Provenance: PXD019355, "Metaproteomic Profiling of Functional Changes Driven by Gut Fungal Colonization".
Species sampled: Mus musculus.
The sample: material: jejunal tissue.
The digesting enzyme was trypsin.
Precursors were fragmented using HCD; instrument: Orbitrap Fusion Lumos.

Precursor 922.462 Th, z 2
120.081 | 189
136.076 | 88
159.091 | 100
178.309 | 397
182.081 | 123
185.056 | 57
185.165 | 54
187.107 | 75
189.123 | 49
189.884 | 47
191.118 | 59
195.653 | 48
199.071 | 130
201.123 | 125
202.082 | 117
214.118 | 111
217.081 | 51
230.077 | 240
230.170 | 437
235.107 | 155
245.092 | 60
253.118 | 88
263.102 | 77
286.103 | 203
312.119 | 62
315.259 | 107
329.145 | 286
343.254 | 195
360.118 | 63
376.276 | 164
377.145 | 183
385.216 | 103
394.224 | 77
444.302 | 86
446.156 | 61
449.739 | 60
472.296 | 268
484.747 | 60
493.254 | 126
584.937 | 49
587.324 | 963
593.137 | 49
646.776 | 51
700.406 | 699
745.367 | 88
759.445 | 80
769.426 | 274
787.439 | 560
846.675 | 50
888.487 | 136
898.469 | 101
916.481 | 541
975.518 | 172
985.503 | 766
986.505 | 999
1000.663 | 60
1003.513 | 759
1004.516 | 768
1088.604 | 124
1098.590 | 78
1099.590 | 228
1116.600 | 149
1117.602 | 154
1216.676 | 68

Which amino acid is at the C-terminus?
Tyrosine, written Y.

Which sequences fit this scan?
[+229.1629]-LEDLSESIVNDFAY
Certainty: firm
Other contenders: none found

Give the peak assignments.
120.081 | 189 F immonium
136.076 | 88 Y immonium
159.091 | 100 ?
178.309 | 397 ?
182.081 | 123 y1
185.056 | 57 ?
185.165 | 54 ?
187.107 | 75 ?
189.123 | 49 ?
189.884 | 47 ?
191.118 | 59 ?
195.653 | 48 ?
199.071 | 130 internal SE-H2O
201.123 | 125 internal LS
202.082 | 117 internal ND-CO
214.118 | 111 internal VN
217.081 | 51 internal SE
230.077 | 240 internal ND
230.170 | 437 intact tag
235.107 | 155 y2-H2O
245.092 | 60 ?
253.118 | 88 y2
263.102 | 77 internal DF
286.103 | 203 ?
312.119 | 62 ?
315.259 | 107 a1
329.145 | 286 internal VND
343.254 | 195 b1
360.118 | 63 ?
376.276 | 164 ?
377.145 | 183 internal NDF
385.216 | 103 ?
394.224 | 77 ?
444.302 | 86 a2
446.156 | 61 ?
449.739 | 60 ?
472.296 | 268 b2
484.747 | 60 ?
493.254 | 126 ?
584.937 | 49 ?
587.324 | 963 b3
593.137 | 49 ?
646.776 | 51 ?
700.406 | 699 b4
745.367 | 88 ?
759.445 | 80 a5
769.426 | 274 b5-H2O
787.439 | 560 b5
846.675 | 50 ?
888.487 | 136 a6
898.469 | 101 b6-H2O
916.481 | 541 b6
975.518 | 172 a7
985.503 | 766 b7-H2O
986.505 | 999 ?
1000.663 | 60 ?
1003.513 | 759 b7
1004.516 | 768 b7 isotope
1088.604 | 124 a8
1098.590 | 78 b8-H2O
1099.590 | 228 ?
1116.600 | 149 b8
1117.602 | 154 b8 isotope
1216.676 | 68 ?

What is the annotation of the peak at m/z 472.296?
The ion observed at m/z 472.296 is b2. It represents the first 2 residues (LE), charge 1+.

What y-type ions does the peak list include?
y1 and y2.